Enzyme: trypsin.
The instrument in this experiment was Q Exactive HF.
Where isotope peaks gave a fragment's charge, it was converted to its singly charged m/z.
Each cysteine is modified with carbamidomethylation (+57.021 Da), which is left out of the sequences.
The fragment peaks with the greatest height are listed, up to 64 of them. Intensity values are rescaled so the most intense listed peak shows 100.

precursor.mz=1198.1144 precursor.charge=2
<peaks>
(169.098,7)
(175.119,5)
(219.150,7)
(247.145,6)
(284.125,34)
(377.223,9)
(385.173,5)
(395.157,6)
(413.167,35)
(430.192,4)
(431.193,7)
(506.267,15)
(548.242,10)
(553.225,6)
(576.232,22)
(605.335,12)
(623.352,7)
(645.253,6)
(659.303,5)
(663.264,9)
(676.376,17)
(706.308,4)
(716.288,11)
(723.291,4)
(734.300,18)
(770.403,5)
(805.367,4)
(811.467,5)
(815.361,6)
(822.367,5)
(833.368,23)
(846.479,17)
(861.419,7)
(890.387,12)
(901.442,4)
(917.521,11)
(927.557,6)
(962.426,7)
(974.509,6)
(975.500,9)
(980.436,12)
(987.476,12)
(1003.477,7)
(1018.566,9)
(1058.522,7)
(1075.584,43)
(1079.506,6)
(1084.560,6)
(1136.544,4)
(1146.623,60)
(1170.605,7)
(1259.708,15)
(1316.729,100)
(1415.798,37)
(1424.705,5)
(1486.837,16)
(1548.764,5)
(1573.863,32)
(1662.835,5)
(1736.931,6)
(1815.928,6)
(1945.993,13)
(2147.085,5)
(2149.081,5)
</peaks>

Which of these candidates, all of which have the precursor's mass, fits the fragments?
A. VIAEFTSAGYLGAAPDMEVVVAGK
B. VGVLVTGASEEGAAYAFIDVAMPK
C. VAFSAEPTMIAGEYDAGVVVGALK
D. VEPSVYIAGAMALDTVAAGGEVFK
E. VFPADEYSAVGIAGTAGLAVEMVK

The answer is VFPADEYSAVGIAGTAGLAVEMVK, option E. Match counts for b and y ions: 0 for A, 1 for B, 0 for C, 0 for D and 21 for E.

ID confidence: 99%
Matched peaks: 1316.729 (y14); 1146.623 (y12); 1075.584 (y11); 1415.798 (y15); 413.167 (int(PADE)); 284.125 (int(PAD)); 1573.863 (y17); 576.232 (int(PADEY)); 846.479 (y8); 676.376 (y6); 1486.837 (y16); 1259.708 (y13); 506.267 (y4); 605.335 (y5); 980.436 (b9); 917.521 (y9); 663.264 (int(PADEYS)); 1018.566 (y10); 377.223 (y3); 219.150 (a2); 962.426 (b9-H2O); 169.098 (int(PA)); 431.193 (int(FPAD)); 1079.506 (b10); 1736.931 (y18); 247.145 (b2); 822.367 (b7); 659.303 (b6); 2149.081 (y22)